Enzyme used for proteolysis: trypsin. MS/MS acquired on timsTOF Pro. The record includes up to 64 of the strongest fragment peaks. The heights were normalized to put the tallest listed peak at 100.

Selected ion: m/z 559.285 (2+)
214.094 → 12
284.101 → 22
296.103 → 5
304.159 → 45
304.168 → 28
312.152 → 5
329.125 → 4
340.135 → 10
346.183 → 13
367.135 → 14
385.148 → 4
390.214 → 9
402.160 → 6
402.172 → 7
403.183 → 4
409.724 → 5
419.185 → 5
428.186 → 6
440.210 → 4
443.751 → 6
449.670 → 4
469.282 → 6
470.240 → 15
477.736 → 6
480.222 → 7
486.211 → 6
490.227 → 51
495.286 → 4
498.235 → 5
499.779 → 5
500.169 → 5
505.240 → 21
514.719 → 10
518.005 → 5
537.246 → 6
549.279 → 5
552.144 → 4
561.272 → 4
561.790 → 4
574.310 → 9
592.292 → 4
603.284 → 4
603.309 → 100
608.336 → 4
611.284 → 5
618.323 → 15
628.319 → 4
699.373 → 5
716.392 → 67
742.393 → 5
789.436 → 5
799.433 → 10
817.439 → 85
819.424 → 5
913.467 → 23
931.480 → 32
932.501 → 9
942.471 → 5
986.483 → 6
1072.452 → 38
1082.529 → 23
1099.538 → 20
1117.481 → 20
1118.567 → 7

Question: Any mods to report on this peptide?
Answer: No modifications to list.

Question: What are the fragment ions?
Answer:
304.159 y2+ +ER
419.185 y3+ +D
490.227 y4+ +A
603.309 y5+ +L
716.392 y6+ +L
817.439 y7+ +T
931.480 y8+ +N
402.172 b3+ +WNT
699.373 b6+ +LLA
402.160 y3-NH3+
799.433 y7-H2O+
913.467 y8-H2O+
284.101 b2-NH3+
385.148 b3-NH3+
498.235 b4-NH3+

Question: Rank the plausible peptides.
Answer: WNTLLADER [high]

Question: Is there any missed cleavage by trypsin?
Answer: No missed cleavages.

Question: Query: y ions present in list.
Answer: y2, y3, y4, y5, y6, y7 and y8.